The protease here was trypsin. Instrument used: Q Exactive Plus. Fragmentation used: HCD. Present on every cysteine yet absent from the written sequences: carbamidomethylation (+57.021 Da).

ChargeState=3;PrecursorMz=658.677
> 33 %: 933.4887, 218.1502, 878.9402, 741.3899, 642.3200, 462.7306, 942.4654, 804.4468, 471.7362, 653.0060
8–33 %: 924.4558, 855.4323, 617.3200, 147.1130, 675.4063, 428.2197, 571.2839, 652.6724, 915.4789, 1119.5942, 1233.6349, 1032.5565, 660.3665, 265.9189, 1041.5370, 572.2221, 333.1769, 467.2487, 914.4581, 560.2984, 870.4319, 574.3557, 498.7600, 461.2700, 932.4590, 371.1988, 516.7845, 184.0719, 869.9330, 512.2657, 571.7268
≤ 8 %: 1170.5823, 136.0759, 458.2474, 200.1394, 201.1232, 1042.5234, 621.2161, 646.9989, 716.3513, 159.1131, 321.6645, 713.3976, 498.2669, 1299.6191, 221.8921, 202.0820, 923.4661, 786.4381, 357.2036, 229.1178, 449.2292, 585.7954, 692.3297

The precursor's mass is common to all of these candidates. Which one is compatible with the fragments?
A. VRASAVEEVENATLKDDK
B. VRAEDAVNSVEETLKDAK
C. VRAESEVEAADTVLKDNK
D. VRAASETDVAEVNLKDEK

VRAEDAVNSVEETLKDAK, option B.

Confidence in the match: almost certain, 99%
Marked peaks: 147.1130: y1, 184.0719: int(NS-H2O), 200.1394: y2-H2O, 201.1232: y2-NH3, 202.0820: int(NS), 218.1502: y2, 229.1178: int(VE), 321.6645: b6²⁺, 333.1769: y3, 371.1988: b7²⁺, 428.2197: b8²⁺, 458.2474: y8-H2O²⁺, 461.2700: y4, 462.7306: b9-H2O²⁺, 467.2487: y8²⁺, 471.7362: b9²⁺, 512.2657: b10-H2O²⁺, 516.7845: y9²⁺, 560.2984: y10²⁺, 571.2839: b5, 574.3557: y5, 585.7954: b11²⁺, 617.3200: y11²⁺, 642.3200: b6, 652.6724: parent-H2O³⁺, 653.0060: parent-NH3³⁺, 675.4063: y6, 692.3297: b13-NH3²⁺, 713.3976: a7, 741.3899: b7, 786.4381: y7-H2O, 804.4468: y7, 855.4323: b8, 869.9330: b16-H2O²⁺, 870.4319: b16-NH3²⁺, 878.9402: b16²⁺, 914.4581: b17²⁺, 915.4789: y8-H2O, 924.4558: b9-H2O, 933.4887: y8, 942.4654: b9, 1032.5565: y9, 1041.5370: b10, 1119.5942: y10, 1170.5823: b11, 1233.6349: y11, 1299.6191: b12